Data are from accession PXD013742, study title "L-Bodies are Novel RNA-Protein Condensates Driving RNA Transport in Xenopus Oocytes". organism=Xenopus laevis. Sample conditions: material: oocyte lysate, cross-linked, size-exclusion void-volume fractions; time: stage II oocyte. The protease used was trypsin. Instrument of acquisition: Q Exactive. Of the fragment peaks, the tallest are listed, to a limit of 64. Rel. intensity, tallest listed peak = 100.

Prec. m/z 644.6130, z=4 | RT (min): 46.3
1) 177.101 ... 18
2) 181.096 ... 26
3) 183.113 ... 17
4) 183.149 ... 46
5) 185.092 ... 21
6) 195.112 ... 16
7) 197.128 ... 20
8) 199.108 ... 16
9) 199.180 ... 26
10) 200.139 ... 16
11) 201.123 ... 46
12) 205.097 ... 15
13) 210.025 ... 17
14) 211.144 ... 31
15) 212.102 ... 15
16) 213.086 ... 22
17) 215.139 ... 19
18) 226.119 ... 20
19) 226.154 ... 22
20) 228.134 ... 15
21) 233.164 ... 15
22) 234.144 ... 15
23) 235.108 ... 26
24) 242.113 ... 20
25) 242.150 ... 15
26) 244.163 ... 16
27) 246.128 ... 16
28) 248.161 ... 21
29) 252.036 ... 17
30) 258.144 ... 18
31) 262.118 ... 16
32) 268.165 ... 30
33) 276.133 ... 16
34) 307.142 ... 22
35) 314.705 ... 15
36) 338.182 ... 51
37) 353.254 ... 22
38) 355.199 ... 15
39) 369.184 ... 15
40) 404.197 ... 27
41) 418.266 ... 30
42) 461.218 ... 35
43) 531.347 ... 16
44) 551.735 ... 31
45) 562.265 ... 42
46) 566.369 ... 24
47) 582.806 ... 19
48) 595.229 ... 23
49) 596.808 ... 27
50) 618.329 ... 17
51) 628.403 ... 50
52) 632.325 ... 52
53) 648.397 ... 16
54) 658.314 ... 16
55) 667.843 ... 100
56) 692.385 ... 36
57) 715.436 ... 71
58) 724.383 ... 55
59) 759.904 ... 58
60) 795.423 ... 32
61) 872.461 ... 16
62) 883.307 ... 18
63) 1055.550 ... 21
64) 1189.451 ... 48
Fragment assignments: y2 (248.16), y4 (418.27), y5 (531.35), y6 (628.40), y6++ (314.71), y7 (715.44), b10 (1055.55), b11++ (596.81), b12++ (632.33), b13++ (667.84), b14++ (724.38), b15++ (759.90), b16++ (795.42), y4-NH3++ (201.12), b18-H2O++ (872.46), internal GIG (228.13), internal IGS (258.14), internal PLG (268.17), internal SPLG (355.20)
Proposed peptide: LGIGSRLDQDHAALAAATVSPLGITK (0.90)
Modifications: none
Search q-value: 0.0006
Observed mass: 2574.423 Da
Residues whose order the peaks leave open: L1-D10, A17-V19, G23-I24, T25-K26